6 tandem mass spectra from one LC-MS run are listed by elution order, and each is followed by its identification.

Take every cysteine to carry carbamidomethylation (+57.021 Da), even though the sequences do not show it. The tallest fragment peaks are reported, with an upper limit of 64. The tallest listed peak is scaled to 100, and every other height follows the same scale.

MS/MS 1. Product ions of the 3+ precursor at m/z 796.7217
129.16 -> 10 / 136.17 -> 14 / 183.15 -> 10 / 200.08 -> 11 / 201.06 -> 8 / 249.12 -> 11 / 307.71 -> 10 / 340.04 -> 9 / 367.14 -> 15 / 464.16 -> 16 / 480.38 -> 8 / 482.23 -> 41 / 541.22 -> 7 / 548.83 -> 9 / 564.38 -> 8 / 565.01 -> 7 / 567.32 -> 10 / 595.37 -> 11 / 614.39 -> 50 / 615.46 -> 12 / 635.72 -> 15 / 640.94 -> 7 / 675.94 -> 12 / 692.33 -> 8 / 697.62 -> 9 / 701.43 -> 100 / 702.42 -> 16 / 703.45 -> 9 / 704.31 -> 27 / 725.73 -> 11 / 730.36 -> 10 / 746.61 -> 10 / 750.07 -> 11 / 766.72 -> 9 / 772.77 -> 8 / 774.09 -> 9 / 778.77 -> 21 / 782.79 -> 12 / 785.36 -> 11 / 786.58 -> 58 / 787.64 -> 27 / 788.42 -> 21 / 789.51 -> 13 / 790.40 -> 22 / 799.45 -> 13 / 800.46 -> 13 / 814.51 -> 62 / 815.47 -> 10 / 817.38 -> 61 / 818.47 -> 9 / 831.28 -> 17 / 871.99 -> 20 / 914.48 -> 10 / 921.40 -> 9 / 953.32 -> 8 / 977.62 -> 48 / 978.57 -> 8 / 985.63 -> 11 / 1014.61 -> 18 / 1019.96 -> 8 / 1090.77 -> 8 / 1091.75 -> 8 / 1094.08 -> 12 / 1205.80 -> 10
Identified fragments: 614.39 -> y5, 307.71 -> y5^2+, 701.43 -> y6, 814.51 -> y7, 977.62 -> y8, 1090.77 -> y9, 1205.80 -> y10, 786.58 -> y14^2+, 340.04 -> b3, 541.22 -> b5, 704.31 -> b6, 817.38 -> b7, 914.48 -> b8, 480.38 -> y8-H2O^2+, 799.45 -> b7-H2O, 640.94 -> b12-H2O^2+, 136.17 -> immonium Y, 615.46 -> y5 13C, 702.42 -> y6 13C, 815.47 -> y7 13C, 818.47 -> b7 13C, 978.57 -> y8 13C
Peptide: SHDSNYLPGPDDIYISPTQIR 99%
Chemical formula: C105H158N28O36; Share of listed intensity explained: 51%; Backbone bonds with an ion: 11 of 20

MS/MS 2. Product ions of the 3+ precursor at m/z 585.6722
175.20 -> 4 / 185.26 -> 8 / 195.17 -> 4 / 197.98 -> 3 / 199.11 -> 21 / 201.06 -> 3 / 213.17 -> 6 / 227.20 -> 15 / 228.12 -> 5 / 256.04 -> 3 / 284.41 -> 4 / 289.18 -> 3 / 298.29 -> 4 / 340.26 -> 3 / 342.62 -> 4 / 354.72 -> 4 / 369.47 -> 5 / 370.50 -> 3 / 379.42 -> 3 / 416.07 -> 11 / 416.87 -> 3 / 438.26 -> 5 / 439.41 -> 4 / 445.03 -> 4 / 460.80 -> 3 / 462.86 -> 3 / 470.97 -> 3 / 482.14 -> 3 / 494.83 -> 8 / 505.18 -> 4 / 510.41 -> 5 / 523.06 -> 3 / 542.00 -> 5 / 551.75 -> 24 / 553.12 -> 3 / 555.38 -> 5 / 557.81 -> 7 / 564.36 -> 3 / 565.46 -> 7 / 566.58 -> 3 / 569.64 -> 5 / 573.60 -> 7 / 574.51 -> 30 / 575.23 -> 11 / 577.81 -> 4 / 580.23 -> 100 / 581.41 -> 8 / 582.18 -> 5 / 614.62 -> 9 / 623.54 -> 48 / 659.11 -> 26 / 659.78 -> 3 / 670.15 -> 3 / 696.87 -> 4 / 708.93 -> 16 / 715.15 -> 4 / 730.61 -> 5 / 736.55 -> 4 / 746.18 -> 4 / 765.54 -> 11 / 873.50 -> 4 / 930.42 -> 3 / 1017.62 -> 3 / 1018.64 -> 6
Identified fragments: 175.20 -> y1, 736.55 -> y6, 873.50 -> y7, 930.42 -> y8, 1017.62 -> y9, 574.51 -> y10^2+, 623.54 -> y11^2+, 416.07 -> y11^3+, 659.11 -> y12^2+, 227.20 -> b2, 340.26 -> b3, 555.38 -> y5-H2O, 614.62 -> y11-H2O^2+, 199.11 -> a2
Peptide: LLIVAPMSGHYATLLR 99%
Chemical formula: C81H135N21O20S; Share of listed intensity explained: 35%; Backbone bonds with an ion: 10 of 15

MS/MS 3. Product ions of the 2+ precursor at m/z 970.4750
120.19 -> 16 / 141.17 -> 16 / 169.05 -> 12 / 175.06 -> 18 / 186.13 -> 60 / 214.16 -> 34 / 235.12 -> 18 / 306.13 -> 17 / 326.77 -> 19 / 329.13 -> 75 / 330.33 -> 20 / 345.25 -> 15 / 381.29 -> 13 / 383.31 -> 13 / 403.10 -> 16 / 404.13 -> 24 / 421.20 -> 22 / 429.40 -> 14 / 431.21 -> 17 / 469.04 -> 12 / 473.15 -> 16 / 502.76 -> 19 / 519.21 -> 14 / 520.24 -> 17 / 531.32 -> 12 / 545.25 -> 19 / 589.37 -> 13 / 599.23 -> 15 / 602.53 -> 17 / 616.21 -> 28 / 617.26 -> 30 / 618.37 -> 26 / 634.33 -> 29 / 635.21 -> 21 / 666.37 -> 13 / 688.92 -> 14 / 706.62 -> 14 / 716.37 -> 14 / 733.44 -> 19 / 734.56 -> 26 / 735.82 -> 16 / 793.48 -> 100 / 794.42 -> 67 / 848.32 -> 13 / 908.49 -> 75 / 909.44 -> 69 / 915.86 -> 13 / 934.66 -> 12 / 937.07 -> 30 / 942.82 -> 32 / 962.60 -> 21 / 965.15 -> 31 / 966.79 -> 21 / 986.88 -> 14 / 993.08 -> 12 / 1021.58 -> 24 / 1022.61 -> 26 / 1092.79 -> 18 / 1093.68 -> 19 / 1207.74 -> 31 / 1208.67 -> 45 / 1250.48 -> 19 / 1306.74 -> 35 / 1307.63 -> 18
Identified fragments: 175.06 -> y1, 345.25 -> y3, 793.48 -> y7, 908.49 -> y8, 1021.58 -> y9, 1207.74 -> y11, 1306.74 -> y12, 214.16 -> b2, 329.13 -> b3, 634.33 -> b6, 733.44 -> b7, 848.32 -> b8, 545.25 -> b5-H2O, 617.26 -> b6-NH3, 716.37 -> b7-NH3, 186.13 -> a2, 120.19 -> immonium F, 1307.63 -> y12 13C
Peptide: NVDFSAVDAIDPTSYVAR 99%
Chemical formula: C85H130N22O30; Share of listed intensity explained: 39%; Backbone bonds with an ion: 10 of 17

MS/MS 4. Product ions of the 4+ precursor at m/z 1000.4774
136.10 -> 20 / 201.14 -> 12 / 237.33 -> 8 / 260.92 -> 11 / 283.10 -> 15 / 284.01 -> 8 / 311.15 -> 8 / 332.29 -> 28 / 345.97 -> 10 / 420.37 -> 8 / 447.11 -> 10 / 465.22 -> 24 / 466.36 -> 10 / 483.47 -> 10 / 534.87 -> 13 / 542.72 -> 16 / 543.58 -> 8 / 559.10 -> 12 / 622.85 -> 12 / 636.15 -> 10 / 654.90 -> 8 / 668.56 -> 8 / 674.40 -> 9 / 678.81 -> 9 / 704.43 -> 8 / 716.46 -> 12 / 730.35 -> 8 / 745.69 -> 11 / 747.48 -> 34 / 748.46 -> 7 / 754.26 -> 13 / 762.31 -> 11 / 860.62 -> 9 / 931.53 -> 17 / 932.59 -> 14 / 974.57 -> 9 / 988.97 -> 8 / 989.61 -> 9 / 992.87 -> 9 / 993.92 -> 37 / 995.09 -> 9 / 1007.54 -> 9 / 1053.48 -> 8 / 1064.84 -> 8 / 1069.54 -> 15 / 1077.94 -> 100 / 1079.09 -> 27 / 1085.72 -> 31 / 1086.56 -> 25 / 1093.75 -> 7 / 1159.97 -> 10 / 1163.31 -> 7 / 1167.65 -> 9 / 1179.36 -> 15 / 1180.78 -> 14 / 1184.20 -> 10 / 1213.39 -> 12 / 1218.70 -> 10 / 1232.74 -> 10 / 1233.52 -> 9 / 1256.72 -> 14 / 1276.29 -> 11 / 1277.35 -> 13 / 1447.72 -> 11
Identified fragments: 332.29 -> y3, 674.40 -> y6, 860.62 -> y7, 931.53 -> y8, 993.92 -> y19^2+, 1077.94 -> y21^2+, 1232.74 -> y23^2+, 1276.29 -> y24^2+, 201.14 -> b2, 465.22 -> b4, 747.48 -> b7, 668.56 -> b13^2+, 730.35 -> b7-NH3, 989.61 -> b9-H2O, 1007.54 -> b9 or b19^2+, 136.10 -> immonium Y, 466.36 -> b4 13C, 748.46 -> b7 13C
Peptide: VTYTPGQPYVGATLSM[+15.9949]YPAPGSHGGMGNFIAWDNLQGK 85%
Chemical formula: C180H264N46O54S2; Share of listed intensity explained: 40%; Backbone bonds with an ion: 12 of 37

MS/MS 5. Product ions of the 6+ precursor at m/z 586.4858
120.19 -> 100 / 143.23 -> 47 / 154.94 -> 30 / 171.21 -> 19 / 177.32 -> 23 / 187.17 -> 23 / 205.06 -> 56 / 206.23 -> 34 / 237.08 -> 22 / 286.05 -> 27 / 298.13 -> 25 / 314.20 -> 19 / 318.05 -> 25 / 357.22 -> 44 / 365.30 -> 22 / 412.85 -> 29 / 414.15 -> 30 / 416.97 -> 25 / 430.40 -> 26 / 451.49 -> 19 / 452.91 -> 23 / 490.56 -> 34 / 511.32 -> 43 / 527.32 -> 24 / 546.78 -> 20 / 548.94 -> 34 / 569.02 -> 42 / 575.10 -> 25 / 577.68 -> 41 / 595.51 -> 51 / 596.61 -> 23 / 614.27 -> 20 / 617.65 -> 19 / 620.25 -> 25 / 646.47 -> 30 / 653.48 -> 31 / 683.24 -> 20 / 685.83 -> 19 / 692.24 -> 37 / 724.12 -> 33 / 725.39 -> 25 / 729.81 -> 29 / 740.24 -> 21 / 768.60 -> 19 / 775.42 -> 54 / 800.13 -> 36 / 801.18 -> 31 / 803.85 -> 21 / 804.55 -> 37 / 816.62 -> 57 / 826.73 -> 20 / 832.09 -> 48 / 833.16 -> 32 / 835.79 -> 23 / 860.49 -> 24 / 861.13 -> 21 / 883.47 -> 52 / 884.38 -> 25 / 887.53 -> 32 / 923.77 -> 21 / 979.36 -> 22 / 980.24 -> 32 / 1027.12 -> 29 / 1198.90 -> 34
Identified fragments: 595.51 -> y5, 298.13 -> y5^2+, 490.56 -> y8^2+, 546.78 -> y9^2+, 740.24 -> y12^2+, 803.85 -> y13^2+, 860.49 -> y14^2+, 653.48 -> y16^3+, 1198.90 -> y20^2+, 832.09 -> y21^3+, 205.06 -> b2, 318.05 -> b3, 511.32 -> b10^2+, 187.17 -> b2-H2O, 883.47 -> y23^3+ or b24^3+, 979.36 -> y8 or y16^2+, 120.19 -> immonium F, 596.61 -> y5 13C
Peptide: FGLVDVVHPGPPLLDTHLQAWELLRDPSHVR 99%
Chemical formula: C162H249N45O43; Share of listed intensity explained: 33%; Backbone bonds with an ion: 11 of 30

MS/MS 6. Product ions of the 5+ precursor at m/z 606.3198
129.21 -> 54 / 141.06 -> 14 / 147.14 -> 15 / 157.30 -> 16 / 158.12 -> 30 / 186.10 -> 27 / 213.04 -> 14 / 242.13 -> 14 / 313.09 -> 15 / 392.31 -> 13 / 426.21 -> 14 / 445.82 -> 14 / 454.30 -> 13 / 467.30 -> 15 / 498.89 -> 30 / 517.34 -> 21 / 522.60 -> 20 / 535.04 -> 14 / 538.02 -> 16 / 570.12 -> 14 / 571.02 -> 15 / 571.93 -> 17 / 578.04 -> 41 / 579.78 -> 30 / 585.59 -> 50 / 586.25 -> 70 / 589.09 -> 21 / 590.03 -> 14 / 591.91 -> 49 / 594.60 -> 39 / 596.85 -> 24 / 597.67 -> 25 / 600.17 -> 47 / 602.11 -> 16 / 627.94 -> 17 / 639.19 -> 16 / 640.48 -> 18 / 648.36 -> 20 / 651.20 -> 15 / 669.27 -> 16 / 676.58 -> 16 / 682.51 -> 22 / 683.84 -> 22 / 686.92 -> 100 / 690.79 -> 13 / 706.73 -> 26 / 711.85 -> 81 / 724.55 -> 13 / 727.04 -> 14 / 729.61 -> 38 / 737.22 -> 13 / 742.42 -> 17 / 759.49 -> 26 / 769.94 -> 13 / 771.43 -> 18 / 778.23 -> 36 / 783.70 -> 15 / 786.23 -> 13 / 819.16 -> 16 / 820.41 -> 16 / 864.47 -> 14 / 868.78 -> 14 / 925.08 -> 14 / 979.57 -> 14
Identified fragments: 147.14 -> y1, 517.34 -> y4, 648.36 -> y5, 864.47 -> y7, 979.57 -> y8, 186.10 -> b2, 769.94 -> b14^2+, 129.21 -> y1-H2O, 158.12 -> a2
Peptide: NAVTRPDLAKDLDEVLKGLDSEMELQK 90%
Chemical formula: C129H219N35O46S; Share of listed intensity explained: 14%; Backbone bonds with an ion: 7 of 26

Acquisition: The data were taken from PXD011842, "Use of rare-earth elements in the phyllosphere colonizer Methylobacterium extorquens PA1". Source species: Methylorubrum extorquens PA1. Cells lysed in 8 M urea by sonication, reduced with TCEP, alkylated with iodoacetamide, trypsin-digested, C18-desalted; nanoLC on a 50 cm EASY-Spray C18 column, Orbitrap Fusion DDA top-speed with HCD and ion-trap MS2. Recorded for this sample: strain: PA1; material: bacterial cells; setting: in planta (Arabidopsis thaliana phyllosphere). Cleaved with trypsin. Fragmentation by HCD; spectra measured on Orbitrap Fusion. Fragments were measured at unit resolution, so match them within 0.5 m/z.